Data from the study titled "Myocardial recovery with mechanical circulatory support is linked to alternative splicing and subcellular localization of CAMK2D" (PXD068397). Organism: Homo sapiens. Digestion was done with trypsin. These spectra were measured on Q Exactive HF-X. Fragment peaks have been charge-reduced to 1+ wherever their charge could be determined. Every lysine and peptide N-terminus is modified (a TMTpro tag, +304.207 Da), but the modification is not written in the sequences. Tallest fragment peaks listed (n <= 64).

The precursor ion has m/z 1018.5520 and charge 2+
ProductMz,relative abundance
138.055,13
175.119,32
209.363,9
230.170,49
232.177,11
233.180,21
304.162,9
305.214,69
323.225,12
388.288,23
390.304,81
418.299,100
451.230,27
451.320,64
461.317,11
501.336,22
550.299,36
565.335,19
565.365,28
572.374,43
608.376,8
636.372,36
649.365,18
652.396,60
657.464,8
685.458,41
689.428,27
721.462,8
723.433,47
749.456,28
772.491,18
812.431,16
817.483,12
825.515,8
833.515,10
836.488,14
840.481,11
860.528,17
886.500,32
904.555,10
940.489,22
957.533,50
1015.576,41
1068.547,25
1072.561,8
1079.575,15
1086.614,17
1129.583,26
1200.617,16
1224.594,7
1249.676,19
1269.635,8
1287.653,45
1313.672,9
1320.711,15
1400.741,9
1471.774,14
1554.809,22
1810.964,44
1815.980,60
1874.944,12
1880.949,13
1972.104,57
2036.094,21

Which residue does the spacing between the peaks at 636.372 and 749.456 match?
That is a gap of 113.084, so it matches leucine or isoleucine (L/I) (residue mass 113.084).

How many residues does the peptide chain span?
14 residues in total.

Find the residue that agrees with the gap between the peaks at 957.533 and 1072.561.
Difference 115.028, in line with aspartate (D) (residue mass 115.027).

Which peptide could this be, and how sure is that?
IM[Oxidation]AISAGDAYASNK, confident

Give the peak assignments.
{"cleaved tag": 305.214, "a1": 390.304, "b1": 418.299, "y1": 451.320, "b2-CH4SO": 501.336, "b2": 565.335, "y2": 565.365, "b3-CH4SO": 572.374, "a3": 608.376, "b3": 636.372, "y3": 652.396, "b4-CH4SO": 685.458, "a4": 721.462, "y4": 723.433, "b4": 749.456, "b5-CH4SO": 772.491, "b5": 836.488, "y5": 886.500, "y6": 957.533, "b8-CH4SO": 1015.576, "y7": 1072.561, "b8": 1079.575, "b9-CH4SO": 1086.614, "y8": 1129.583, "y9": 1200.617, "b10-CH4SO": 1249.676, "y10-H2O": 1269.635, "y10": 1287.653, "b10": 1313.672, "b11-CH4SO": 1320.711, "y11": 1400.741, "y12": 1471.774, "y13-CH4SO": 1554.809, "prec": 2036.094}

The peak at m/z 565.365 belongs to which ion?
The annotation at m/z 565.365 is y2, which stands for the last 2 residues (NK), charge 1+.